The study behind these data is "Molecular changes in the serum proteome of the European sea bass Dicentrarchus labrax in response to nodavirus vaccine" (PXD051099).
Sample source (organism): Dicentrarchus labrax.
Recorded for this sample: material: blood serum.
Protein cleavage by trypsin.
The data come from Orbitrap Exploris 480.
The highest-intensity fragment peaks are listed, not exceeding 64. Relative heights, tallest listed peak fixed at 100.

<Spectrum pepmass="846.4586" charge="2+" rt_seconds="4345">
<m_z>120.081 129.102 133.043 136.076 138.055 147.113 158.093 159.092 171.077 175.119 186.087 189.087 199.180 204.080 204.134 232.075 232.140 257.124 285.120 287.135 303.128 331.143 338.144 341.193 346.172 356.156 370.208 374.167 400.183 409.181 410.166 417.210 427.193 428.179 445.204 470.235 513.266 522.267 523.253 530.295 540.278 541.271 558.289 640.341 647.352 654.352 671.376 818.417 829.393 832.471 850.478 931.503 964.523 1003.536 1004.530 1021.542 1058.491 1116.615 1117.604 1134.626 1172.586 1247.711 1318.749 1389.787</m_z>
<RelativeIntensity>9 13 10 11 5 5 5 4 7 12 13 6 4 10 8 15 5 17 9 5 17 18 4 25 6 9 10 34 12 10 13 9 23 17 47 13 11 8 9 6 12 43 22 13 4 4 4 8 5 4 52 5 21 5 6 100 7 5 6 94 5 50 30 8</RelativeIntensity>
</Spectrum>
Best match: STNAAILGNPLVAEHGK
Estimated confidence: 99%
Lower-ranked matches: nothing close
Mods: none
Chemical formula: C73H122N22O24
Precursor mass error: +1.4 ppm
Intensity explained: 80%
Bonds covered: 14 of 16
Precursor neutral mass: 1690.903 Da
Specificity: one end was not made by the enzyme
Residues the ladder does not order: S1-T2, P10-L11
What each peak is: 129.102 is y1-H2O+, 147.113 is y1+, 158.093 is internal NA-CO, 171.077 is b2-H2O+, 186.087 is internal NA, 189.087 is b2+, 204.134 is y2+, 257.124 is internal NAA, 285.120 is b3-H2O+, 287.135 is internal TNA, 303.128 is b3+, 338.144 is internal AEH, 341.193 is y3+, 346.172 is a4+, 356.156 is b4-H2O+, 370.208 is internal NAAI, 374.167 is b4+, 417.210 is a5+, 427.193 is b5-H2O+, 428.179 is b5-NH3+, 445.204 is b5+, 470.235 is y4+, 530.295 is a6+, 540.278 is b6-H2O+, 541.271 is y5+, 558.289 is b6+, 640.341 is y6+, 647.352 is internal PLVAEH, 671.376 is b7+, 832.471 is y8-H2O+, 850.478 is y8+, 964.523 is y9+, 1003.536 is y10-H2O+, 1004.530 is y10-H2O+ iso1, 1021.542 is y10+, 1116.615 is y11-H2O+, 1117.604 is y11-NH3+, 1134.626 is y11+, 1247.711 is y12+, 1318.749 is y13+, 1389.787 is y14+